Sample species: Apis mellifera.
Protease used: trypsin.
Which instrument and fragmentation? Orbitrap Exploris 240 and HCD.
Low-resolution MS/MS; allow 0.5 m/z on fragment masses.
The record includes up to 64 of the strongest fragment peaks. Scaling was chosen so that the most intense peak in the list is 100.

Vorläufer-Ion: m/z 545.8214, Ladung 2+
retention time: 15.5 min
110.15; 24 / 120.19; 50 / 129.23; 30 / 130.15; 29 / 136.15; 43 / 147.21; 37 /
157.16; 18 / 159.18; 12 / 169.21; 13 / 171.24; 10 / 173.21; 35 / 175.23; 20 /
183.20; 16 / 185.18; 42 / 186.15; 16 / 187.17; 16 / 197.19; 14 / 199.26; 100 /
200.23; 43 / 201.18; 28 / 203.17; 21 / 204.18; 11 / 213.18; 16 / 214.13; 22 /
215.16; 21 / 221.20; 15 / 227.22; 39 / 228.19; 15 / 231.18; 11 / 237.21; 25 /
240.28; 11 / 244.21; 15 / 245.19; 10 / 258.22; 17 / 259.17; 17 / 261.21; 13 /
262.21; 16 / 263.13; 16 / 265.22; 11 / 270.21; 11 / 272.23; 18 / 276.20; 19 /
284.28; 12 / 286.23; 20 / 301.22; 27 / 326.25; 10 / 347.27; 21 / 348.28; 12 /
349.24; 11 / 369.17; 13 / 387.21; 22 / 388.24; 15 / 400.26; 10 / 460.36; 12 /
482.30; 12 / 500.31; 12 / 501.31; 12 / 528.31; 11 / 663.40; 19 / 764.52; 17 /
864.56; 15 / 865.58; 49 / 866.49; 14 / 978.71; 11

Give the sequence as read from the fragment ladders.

With a charge of 2+, the precursor at m/z 545.8214 amounts to 1089.628 Da as a neutral molecule.

Reading from the C-terminal end, the y series starts at water plus a proton (19.018):
y1 147.21: +128.19 = K/Q
y2 276.20: +128.99 = E
y3 347.27: +71.07 = A
y4 460.36: +113.09 = L/I
y? 864.56: +404.20 = a gap, left open
Step from the final y ion to the whole peptide (MH+): 226.08 = a gap that may be E + P, or L/I + L/I (this step gives no order)

These steps get as far as [226.08][404.20]LAE(K/Q), leaving the gaps open. L = Leu or Ile.

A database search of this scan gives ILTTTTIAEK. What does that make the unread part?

IL accounts for the 226.08 gap (calc. 226.168).
TTTT accounts for the 404.20 gap (calc. 404.191).
The peptide's calculated mass is 1089.628 Da.

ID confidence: 0.99
Matched peaks: 147.21: y1, 276.20: y2, 347.27: y3, 460.36: y4, 864.56: y8, 227.22: b2, 129.23: y1-18, 258.22: y2-18, 259.17: y2-17, 199.26: a2